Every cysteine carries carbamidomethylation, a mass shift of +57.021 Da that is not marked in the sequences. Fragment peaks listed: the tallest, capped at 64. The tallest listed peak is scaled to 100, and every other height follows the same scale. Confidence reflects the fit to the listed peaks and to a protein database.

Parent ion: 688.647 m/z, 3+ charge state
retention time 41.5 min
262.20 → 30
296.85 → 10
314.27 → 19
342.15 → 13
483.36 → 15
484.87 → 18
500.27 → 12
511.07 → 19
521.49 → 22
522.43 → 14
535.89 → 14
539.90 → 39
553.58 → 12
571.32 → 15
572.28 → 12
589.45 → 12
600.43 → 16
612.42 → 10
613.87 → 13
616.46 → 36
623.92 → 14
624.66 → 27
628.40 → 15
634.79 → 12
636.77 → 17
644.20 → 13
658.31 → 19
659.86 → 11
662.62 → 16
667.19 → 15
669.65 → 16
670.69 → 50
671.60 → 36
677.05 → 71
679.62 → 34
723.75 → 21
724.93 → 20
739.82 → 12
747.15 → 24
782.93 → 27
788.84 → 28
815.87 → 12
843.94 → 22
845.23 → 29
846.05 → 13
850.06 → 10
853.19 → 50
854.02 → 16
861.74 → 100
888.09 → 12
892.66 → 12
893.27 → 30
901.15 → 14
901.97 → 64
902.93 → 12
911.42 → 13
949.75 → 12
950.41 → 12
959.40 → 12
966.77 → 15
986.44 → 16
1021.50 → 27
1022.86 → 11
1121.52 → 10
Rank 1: AGNVGTADNWGCNMQIIDK - near certain
Formula: C85H134N26O30S2; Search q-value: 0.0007; Termini: one end was not made by the enzyme; Order not shown by the fragments: A1-N3, G5-T6, D8-W10, C12-M14, D18-K19
Peak assignments: 262.20 [y2]; 314.27 [a4]; 342.15 [b4]; 484.87 [b10-H2O^2]; 500.27 [b6]; 539.90 [y9^2]; 571.32 [b7]; 616.46 [y5]; 782.93 [y13^2]; 788.84 [b15^2]; 861.74 [y15^2 or y7]; 893.27 [b17-H2O^2]; 901.97 [b17^2]; 911.42 [y16^2]; 959.40 [b18^2 or y17-H2O^2]; 986.44 [b10]; 1021.50 [y8]

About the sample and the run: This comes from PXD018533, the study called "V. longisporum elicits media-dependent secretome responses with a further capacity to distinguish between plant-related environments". Sample organism: Verticillium longisporum. Sample details: strain: Vl43; material: culture supernatant (exoproteome); medium: simulated xylem medium; time: 4 days in test medium after 4 days pre-culture. Digestion protease: trypsin. Instrument used: LTQ Orbitrap Velos. Fragmentation used: CID. Fragments were measured at unit resolution, so match them within 0.5 m/z.